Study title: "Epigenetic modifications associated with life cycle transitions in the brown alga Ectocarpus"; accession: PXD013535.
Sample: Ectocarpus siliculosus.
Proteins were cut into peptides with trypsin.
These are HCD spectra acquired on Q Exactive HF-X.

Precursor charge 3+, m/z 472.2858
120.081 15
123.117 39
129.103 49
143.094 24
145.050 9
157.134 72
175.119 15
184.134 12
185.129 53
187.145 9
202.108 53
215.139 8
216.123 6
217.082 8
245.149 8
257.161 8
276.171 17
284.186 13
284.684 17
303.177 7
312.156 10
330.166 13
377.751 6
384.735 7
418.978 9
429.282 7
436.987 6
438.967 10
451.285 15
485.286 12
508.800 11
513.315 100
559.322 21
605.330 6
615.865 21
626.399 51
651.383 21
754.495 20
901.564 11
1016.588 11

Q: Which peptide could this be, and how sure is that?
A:
  LALTDFKLPIQR: 0.99

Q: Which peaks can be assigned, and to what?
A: 513.315 is y4; 157.134 is a2; 185.129 is b2; 626.399 is y5; 651.383 is y11^2; 615.865 is y10^2; 559.322 is y9^2; 754.495 is y6; 276.171 is int FK; 175.119 is y1; 120.081 is Imm-F; 451.285 is y7^2; 330.166 is int LTD; 901.564 is y7; 1016.588 is y8; 508.800 is y8^2; 312.156 is int LTD-H2O; 187.145 is int LT-CO; 217.082 is int TD; 257.161 is y4^2; 215.139 is int LT; 303.177 is y2; 377.751 is y6^2

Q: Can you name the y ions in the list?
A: y1, y2, y4, y5, y6, y7, y8, y9, y10 and y11.